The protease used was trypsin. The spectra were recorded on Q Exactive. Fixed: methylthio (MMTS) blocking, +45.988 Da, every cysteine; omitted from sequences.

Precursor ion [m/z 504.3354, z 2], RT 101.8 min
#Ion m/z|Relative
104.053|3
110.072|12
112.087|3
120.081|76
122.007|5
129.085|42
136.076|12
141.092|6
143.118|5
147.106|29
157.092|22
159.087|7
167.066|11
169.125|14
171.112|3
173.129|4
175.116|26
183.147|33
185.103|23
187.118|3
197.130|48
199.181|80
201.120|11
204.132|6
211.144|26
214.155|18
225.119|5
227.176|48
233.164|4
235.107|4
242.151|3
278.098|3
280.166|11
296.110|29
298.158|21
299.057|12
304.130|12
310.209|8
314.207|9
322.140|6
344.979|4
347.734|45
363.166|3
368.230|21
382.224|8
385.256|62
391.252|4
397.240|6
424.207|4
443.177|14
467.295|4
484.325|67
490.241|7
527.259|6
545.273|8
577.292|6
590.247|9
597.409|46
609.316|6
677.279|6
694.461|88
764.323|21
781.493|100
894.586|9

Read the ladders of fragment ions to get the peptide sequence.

Given a precursor m/z of 504.3354 and a charge of 2+, the neutral mass equals 1006.656 Da.

y ions: C-terminus first, starting mass water plus a proton (19.018):
y(n) 385.256: +366.238 = residues left unassigned
y(n) 484.325: +99.069 = V
y(n) 597.409: +113.084 = L/I
y(n) 694.461: +97.052 = P
y(n) 781.493: +87.032 = S
y(n) 894.586: +113.093 = L/I
Intact peptide (MH+) less the final y ion: 113.08 = L/I

b series, read from the N-terminus, starting from a proton (1.007):
b2 227.176: +226.169 = perhaps L/I + L/I
b3 314.207: +87.031 = S

That gives LLSPLV[366.238]; these steps do not settle the rest. Mass does not tell L from I, so L stands for either.

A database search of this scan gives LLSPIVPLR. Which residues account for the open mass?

The gap of 366.238 is PLR, calculated 366.238.
Its calculated mass is 1006.654 Da, and the precursor gives 1006.656.

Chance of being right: 0.99
Interpreted peaks:
m/z 781.493: y7+
m/z 694.461: y6+
m/z 199.181: a2+
m/z 484.325: y4+
m/z 385.256: y3+
m/z 227.176: b2+
m/z 197.130: internal VP
m/z 597.409: y5+
m/z 347.734: y6++
m/z 211.144: internal PI
m/z 368.230: y3-NH3+
m/z 894.586: y8+
m/z 314.207: b3+
m/z 467.295: y4-NH3+
m/z 391.252: y7++
m/z 112.087: immonium R-NH3